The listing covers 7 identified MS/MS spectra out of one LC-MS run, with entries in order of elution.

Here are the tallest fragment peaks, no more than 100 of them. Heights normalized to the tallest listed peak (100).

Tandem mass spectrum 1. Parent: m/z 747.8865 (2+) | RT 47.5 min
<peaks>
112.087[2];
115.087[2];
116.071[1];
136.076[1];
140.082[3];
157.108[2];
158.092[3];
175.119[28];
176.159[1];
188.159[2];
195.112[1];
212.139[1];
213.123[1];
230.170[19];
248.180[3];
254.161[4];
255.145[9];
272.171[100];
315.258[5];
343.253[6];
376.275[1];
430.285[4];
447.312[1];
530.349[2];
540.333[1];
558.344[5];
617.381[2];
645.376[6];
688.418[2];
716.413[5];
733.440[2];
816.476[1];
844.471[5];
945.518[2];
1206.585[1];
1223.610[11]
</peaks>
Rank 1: [+229.1629]-ISQSAQTYDPR
Assignment confidence: 0.99
Bonds covered: 9 of 10
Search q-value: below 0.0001
Protein's organism: Equus caballus
Order not fixed by the main ion series: Y8-D9
Peak labels:
imm R-NH3	112.087
imm Y	136.076
y_1-H2O	157.108
y_1-NH3	158.092
y_1	175.119
cleaved tag	230.170
y_2-H2O	254.161
y_2-NH3	255.145
y_2	272.171
a_1	315.258
b_1	343.253
b_2	430.285
a_3	530.349
b_3-H2O	540.333
b_3	558.344
a_4	617.381
b_4	645.376
a_5	688.418
b_5	716.413
a_6	816.476
b_6	844.471
b_7	945.518
b_9-NH3	1206.585
b_9	1223.610

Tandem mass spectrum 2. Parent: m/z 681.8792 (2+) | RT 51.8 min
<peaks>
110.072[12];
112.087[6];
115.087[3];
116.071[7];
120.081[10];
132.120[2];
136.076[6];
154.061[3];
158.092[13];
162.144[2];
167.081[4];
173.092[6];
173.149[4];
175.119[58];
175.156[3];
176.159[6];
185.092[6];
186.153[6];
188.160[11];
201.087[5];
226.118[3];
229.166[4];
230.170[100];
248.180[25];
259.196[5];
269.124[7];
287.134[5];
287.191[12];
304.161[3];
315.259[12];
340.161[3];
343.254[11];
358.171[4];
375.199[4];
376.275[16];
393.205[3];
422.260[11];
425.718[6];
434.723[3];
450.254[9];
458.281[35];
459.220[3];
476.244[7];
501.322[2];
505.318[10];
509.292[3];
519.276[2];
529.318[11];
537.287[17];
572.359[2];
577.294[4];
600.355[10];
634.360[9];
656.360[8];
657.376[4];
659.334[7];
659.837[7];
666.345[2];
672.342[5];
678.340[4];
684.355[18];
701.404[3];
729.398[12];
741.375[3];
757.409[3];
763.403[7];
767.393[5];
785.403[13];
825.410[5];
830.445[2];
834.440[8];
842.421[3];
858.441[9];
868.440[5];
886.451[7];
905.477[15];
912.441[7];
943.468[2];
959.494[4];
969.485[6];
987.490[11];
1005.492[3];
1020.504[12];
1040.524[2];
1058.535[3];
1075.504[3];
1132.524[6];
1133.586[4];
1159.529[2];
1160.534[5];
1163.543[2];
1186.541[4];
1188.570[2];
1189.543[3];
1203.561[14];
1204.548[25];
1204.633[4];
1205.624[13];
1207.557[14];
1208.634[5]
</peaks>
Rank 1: [+229.1629]-IDAAEEEK[+229.1629]
Assignment confidence: 0.99
Bonds covered: 7 of 7
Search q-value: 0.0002
Order not fixed by the main ion series: none
Peak labels:
cleaved tag	230.170
a_1	315.259
b_1	343.254
y_1	376.275
b_2	458.281
a_3	501.322
y_2	505.318
b_3	529.318
a_4	572.359
b_4	600.355
y_3	634.360
a_5	701.404
b_5	729.398
y_4	763.403
a_6	830.445
y_5	834.440
b_6	858.441
y_6	905.477
b_7	987.490
y_7	1020.504
Another precursor seems to contribute: [+229.1629]-GYSFTTTAER, 2+, precursor 681.35. Ions: y_1 175.119, y_2 304.161, y_3 375.199, b_2 450.254, y_4 476.244, b_3 537.287, y_5 577.294, y_6 678.340, b_4 684.355, b_5 785.403, y_7 825.410, b_6 886.451, y_8 912.441, b_8 1058.535, y_9 1075.504

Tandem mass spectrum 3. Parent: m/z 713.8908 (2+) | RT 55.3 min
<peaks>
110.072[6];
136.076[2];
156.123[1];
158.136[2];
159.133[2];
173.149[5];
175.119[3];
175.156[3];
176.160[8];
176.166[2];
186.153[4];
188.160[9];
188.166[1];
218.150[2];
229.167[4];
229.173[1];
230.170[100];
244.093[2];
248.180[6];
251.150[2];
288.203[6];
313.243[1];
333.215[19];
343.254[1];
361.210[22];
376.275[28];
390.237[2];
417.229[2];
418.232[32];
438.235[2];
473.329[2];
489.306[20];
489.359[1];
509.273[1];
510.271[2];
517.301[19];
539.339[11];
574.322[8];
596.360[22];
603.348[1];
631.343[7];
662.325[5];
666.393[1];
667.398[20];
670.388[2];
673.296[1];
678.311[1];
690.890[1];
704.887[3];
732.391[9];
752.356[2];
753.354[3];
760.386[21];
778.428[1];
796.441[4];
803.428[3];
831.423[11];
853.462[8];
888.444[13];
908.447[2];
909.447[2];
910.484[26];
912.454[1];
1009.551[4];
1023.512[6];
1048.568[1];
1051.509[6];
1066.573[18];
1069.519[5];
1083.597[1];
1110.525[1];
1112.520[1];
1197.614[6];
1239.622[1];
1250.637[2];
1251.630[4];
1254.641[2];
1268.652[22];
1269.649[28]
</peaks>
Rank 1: [+229.1629]-MGVGGEAGYK[+229.1629]
Assignment confidence: 0.99
Bonds covered: 9 of 9
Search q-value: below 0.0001
Protein's organism: Equus caballus
Order not fixed by the main ion series: none
Peak labels:
imm Y	136.076
cleaved tag	230.170
internal-GGE	244.093
a_1	333.215
b_1	361.210
y_1	376.275
a_2	390.237
b_2	418.232
a_3	489.306
b_3	517.301
y_2	539.339
b_4	574.322
y_3	596.360
a_5	603.348
b_5	631.343
y_4	667.398
parent-H2O++	704.887
a_6	732.391
b_6	760.386
y_5-H2O	778.428
y_5	796.441
a_7	803.428
b_7	831.423
y_6	853.462
b_8	888.444
y_7	910.484
y_8	1009.551
a_9	1023.512
y_9-H2O	1048.568
b_9	1051.509
y_9	1066.573

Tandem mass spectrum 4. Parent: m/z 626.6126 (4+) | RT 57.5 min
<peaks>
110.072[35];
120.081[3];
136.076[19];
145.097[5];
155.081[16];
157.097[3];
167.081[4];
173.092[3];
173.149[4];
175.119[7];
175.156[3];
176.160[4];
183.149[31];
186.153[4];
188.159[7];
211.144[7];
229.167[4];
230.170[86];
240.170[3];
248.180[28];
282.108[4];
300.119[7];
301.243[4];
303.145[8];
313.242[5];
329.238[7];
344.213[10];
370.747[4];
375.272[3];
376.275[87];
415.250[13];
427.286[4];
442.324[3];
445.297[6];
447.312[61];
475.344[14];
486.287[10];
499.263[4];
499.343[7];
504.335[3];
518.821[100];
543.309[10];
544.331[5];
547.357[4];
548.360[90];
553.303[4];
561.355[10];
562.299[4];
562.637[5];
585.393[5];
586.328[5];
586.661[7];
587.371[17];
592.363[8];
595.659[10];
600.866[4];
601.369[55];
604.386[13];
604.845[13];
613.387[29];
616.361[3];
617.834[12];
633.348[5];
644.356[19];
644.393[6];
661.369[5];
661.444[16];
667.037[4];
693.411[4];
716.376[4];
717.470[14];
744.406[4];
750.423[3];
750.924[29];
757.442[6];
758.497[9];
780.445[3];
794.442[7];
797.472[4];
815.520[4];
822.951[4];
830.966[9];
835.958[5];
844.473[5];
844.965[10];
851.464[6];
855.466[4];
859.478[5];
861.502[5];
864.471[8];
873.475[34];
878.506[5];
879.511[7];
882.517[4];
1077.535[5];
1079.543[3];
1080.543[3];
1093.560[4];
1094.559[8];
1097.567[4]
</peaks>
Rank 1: [+229.1629]-NAAGTISK[+229.1629]PSDSTGPITAK[+229.1629]
Assignment confidence: 0.99
Bonds covered: 17 of 18
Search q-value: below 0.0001
Protein's organism: Equus caballus
Order not fixed by the main ion series: P9-S10
Peak labels:
internal-TA-CO	145.097
internal-GP	155.081
internal-TA	173.092
internal-PI-CO	183.149
internal-PI	211.144
cleaved tag	230.170
internal-PSD-H2O	282.108
internal-PSD	300.119
b_1	344.213
y_5-H2O++	370.747
y_1	376.275
b_2	415.250
internal-SK[+229.1629]-H2O	427.286
internal-SK[+229.1629]	445.297
y_2	447.312
b_3	486.287
b_4	543.309
y_3	548.360
b_8-H2O++	592.363
b_8++	601.369
a_5	616.361
b_5	644.356
y_4	661.444
b_10++	693.411
b_11++	750.924
b_6	757.442
y_5	758.497
b_12++	794.442
y_6	815.520
b_13-H2O++	835.958
b_7	844.473
b_13++	844.965
b_14-H2O++	864.471
b_14++	873.475

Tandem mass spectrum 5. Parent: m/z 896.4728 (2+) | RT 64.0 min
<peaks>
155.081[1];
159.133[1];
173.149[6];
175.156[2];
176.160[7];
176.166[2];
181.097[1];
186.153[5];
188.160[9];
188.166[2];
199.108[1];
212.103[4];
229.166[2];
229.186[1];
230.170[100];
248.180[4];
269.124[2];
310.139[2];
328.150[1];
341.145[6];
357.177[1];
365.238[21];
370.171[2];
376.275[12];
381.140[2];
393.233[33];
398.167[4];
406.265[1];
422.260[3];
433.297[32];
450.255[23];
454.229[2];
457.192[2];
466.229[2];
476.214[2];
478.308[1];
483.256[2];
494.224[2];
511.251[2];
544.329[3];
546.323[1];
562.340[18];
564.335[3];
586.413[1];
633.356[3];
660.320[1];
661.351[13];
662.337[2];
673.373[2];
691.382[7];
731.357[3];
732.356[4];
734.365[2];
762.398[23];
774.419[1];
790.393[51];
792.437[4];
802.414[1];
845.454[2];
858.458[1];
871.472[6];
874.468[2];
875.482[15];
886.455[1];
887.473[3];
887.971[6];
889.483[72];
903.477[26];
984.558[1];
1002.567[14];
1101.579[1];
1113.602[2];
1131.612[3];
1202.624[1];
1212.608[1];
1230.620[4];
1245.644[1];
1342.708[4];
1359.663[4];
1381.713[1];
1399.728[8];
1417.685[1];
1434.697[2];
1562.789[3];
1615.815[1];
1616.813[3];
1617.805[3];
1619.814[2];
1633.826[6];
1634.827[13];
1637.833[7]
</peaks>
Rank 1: [+229.1629]-YGPNELPTEEGK[+229.1629]
Assignment confidence: 0.99
Bonds covered: 11 of 11
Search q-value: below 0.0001
Order not fixed by the main ion series: none
Peak labels:
internal-GP	155.081
internal-PT-H2O	181.097
internal-PT	199.108
internal-PN	212.103
cleaved tag	230.170
internal-GPN	269.124
internal-PTE-H2O	310.139
internal-PTE	328.150
internal-PNE	341.145
internal-NEL	357.177
a_1	365.238
y_1	376.275
b_1	393.233
internal-GPNE	398.167
a_2	422.260
y_2	433.297
b_2	450.255
internal-PNEL	454.229
internal-PTEE	457.192
y_3-H2O	544.329
y_3	562.340
a_4	633.356
b_4	661.351
y_4-H2O	673.373
y_4	691.382
a_5	762.398
y_5-H2O	774.419
b_5	790.393
y_5	792.437
y_6-H2O	871.472
a_6	875.482
b_6-NH3	886.455
parent-H2O++	887.473
parent-NH3++	887.971
y_6	889.483
b_6	903.477
y_7-H2O	984.558
y_7	1002.567
b_8	1101.579
y_8-H2O	1113.602
y_8	1131.612
a_9	1202.624
b_9-H2O	1212.608
b_9	1230.620
y_9	1245.644
y_10	1342.708
b_10	1359.663
y_11-H2O	1381.713
y_11	1399.728

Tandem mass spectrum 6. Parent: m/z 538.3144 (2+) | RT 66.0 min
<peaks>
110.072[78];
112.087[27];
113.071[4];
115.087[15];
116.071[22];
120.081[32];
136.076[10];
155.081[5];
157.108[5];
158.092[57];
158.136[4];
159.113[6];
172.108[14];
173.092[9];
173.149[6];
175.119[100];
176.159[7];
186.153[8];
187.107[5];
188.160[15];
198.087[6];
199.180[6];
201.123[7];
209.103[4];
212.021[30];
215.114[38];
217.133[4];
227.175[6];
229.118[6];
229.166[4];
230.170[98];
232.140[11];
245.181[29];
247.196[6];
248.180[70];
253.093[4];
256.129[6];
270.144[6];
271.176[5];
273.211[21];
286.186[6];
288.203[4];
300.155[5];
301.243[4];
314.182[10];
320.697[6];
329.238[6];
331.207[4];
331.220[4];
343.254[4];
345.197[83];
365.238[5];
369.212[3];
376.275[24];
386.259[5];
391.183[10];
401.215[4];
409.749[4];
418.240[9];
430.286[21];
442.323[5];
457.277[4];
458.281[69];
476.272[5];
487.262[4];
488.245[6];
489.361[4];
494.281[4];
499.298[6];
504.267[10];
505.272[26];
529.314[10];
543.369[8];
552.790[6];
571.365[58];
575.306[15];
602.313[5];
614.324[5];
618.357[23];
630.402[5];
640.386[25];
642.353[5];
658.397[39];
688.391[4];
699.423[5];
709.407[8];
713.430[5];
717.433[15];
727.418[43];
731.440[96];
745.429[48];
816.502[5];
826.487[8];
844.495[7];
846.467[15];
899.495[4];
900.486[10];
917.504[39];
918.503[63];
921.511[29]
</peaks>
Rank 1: [+229.1629]-DLLSSVGR
Assignment confidence: 0.99
Bonds covered: 7 of 7
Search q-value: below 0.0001
Protein's organism: Equus caballus
Order not fixed by the main ion series: none
Peak labels:
imm R-NH3	112.087
y_1-H2O	157.108
y_1-NH3	158.092
internal-SV-CO	159.113
y_1	175.119
internal-SV	187.107
internal-LL-CO	199.180
internal-LS	201.123
y_2-NH3	215.114
internal-LL	227.175
cleaved tag	230.170
y_2	232.140
y_3-NH3	314.182
y_3	331.207
b_1	345.197
y_4-NH3	401.215
y_4	418.240
a_2	430.286
b_2	458.281
y_5-H2O	487.262
y_5-NH3	488.245
y_5	505.272
parent-H2O++	529.314
a_3	543.369
b_3	571.365
y_6	618.357
a_4	630.402
b_4-H2O	640.386
b_4	658.397
y_7-H2O	713.430
a_5	717.433
b_5-H2O	727.418
y_7	731.440
b_5	745.429
a_6	816.502
b_6-H2O	826.487
b_6	844.495

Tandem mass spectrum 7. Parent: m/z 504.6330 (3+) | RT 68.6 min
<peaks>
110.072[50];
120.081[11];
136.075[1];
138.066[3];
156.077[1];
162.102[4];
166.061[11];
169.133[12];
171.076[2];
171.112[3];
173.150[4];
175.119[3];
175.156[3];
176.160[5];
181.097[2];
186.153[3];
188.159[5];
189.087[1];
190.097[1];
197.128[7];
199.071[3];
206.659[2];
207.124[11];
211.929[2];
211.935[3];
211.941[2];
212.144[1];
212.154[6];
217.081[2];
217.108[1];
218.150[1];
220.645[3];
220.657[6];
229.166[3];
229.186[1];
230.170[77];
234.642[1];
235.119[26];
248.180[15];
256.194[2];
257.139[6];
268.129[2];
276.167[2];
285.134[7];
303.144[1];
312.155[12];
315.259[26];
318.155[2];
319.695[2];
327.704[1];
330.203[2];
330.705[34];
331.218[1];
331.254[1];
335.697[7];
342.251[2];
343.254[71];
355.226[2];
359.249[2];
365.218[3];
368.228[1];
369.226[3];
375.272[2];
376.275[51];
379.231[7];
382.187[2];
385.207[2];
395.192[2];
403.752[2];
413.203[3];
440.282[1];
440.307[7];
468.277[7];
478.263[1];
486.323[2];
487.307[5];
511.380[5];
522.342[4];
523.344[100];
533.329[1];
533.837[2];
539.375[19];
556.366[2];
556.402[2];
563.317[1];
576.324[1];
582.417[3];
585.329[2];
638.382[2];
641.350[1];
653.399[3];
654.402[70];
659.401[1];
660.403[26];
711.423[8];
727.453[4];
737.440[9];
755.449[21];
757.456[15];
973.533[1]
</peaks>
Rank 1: [+229.1629]-LPVDTPHFK[+229.1629]
Assignment confidence: 0.99
Bonds covered: 8 of 8
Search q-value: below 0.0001
Protein's organism: Equus caballus
Order not fixed by the main ion series: none
Peak labels:
imm H	110.072
imm F	120.081
internal-PV-CO	169.133
internal-DT-CO	189.087
internal-PV	197.128
internal-DT-H2O	199.071
internal-PH-CO	207.124
internal-DT	217.081
cleaved tag	230.170
internal-PH	235.119
internal-HF-CO	257.139
internal-HF	285.134
internal-PVD	312.155
a_1	315.259
y_3++	330.705
b_1	343.254
y_1-NH3	359.249
y_1	376.275
y_4++	379.231
internal-PHF	382.187
internal-PVDT	413.203
b_2	440.307
y_6-H2O++	478.263
a_3	511.380
y_2	523.344
b_3	539.375
y_8-H2O++	576.324
y_8++	585.329
b_4	654.402
y_3	660.403
a_5	727.453
b_5-H2O	737.440
b_5	755.449
y_4	757.456
y_6	973.533

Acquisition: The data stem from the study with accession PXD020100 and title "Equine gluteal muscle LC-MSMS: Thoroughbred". This one is from Equus caballus. Snap-frozen gluteus medius lysed in RIPA with protease inhibitors, FASP trypsin digestion, TMT11 labelling, fractionation, 125 min PepMap RSLC nanoLC, Q Exactive HF-X, top-20 HCD (120k MS1, 45k MS2). Sample conditions: strain: Thoroughbred; material: gluteus medius muscle; mixed groups: 5 RER-susceptible and 5 control horses in one TMT11 multiplex. The digestion used trypsin.